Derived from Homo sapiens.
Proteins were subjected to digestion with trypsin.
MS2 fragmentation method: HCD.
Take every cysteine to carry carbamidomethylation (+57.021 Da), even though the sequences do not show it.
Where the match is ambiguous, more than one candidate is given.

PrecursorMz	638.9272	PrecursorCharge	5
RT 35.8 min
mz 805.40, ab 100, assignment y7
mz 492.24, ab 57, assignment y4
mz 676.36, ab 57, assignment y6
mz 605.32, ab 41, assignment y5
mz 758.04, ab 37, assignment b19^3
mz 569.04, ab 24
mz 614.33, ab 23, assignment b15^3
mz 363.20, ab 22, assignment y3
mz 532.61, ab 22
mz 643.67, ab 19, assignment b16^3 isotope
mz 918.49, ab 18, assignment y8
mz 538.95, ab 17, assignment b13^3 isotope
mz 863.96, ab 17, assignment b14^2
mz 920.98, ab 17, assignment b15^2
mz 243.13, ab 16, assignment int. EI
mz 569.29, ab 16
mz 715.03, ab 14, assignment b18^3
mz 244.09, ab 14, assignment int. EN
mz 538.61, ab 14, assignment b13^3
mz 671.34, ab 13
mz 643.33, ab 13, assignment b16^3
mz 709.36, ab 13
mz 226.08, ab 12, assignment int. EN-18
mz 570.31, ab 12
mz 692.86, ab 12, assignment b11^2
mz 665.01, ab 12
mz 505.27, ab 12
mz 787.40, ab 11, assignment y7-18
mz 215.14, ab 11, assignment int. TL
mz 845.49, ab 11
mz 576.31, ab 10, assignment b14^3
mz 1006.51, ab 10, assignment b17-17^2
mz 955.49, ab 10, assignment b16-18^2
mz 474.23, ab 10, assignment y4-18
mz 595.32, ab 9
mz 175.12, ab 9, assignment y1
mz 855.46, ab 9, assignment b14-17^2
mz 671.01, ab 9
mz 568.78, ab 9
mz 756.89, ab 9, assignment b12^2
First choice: RLHNKENQHVQQTLNSTNEIEALETSR selected as M+1 [0.90]
Modified residues: none
Chemical formula: C131H217N45O48
Calculated mass: 3188.5923 Da
Bond coverage: 14 of 26
Organism: Homo sapiens
Stretches of unproven order: R1-Q11, T17-N18, T25-S26